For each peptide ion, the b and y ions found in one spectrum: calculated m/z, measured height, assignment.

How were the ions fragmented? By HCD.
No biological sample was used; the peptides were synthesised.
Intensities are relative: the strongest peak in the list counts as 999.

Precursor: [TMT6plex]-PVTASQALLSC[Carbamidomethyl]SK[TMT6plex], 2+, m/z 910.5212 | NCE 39
327.223 = 110 b1 / 376.276 = 909 y1 / 426.291 = 989 b2 / 463.308 = 549 y2 / 527.339 = 789 b3 / 598.376 = 619 b4 / 623.338 = 470 y3 / 685.408 = 440 b5 / 710.370 = 999 y4 / 813.467 = 500 b6
823.455 = 529 y5 / 884.504 = 819 b7 / 936.539 = 370 y6 / 997.588 = 549 b8 / 1007.576 = 300 y7 / 1110.672 = 290 b9 / 1135.634 = 140 y8 / 1197.704 = 70 b10 / 1222.666 = 240 y9 / 1293.703 = 160 y10
1394.751 = 120 y11

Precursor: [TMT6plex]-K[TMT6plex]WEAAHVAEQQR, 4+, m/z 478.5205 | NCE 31
175.119 = 30 y1 / 294.218 = 10 b1++ / 303.178 = 20 y2 / 365.696 = 30 y6++ / 394.566 = 320 b6+++ / 427.589 = 60 b7+++ / 431.236 = 80 y3 / 434.225 = 40 y7++ / 451.268 = 60 b8+++ / 451.779 = 80 b3++
487.297 = 200 b4++ / 494.282 = 30 b9+++ / 522.816 = 999 b5++ / 536.968 = 20 b10+++ / 560.279 = 190 y4 / 591.345 = 470 b6++ / 631.316 = 549 y5 / 640.879 = 10 b7++ / 730.384 = 130 y6 / 1044.624 = 20 b5

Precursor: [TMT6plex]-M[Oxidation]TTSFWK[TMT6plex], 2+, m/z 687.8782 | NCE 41
376.276 = 999 y1 / 377.206 = 110 b1 / 478.253 = 60 b2 / 562.355 = 719 y2 / 579.301 = 30 b3 / 666.333 = 30 b4 / 709.423 = 300 y3 / 796.456 = 390 y4 / 813.401 = 40 b5 / 897.503 = 709 y5
998.551 = 200 y6

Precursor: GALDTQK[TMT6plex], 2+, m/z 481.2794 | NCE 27
129.066 = 100 b2 / 242.150 = 225 b3 / 357.177 = 200 b4 / 360.708 = 50 y4++ / 376.276 = 999 y1 / 417.250 = 175 y5++ / 458.225 = 175 b5 / 504.334 = 599 y2 / 586.283 = 25 b6 / 605.382 = 575 y3
720.409 = 624 y4 / 833.493 = 50 y5

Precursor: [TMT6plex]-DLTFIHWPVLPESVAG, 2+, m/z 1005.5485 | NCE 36
147.076 = 22 y2 / 333.177 = 22 y4 / 345.197 = 98 b1 / 458.281 = 76 b2 / 559.272 = 141 y6 / 559.329 = 98 b3 / 620.340 = 586 b8++ / 669.874 = 326 b9++ / 672.356 = 33 y7 / 706.397 = 565 b4
726.416 = 130 b10++ / 819.481 = 999 b5 / 839.464 = 11 b12++ / 868.477 = 22 y9 / 882.980 = 22 b13++ / 956.540 = 565 b6 / 1142.620 = 141 b7 / 1239.672 = 22 b8 / 1338.741 = 33 b9 / 1451.825 = 22 b10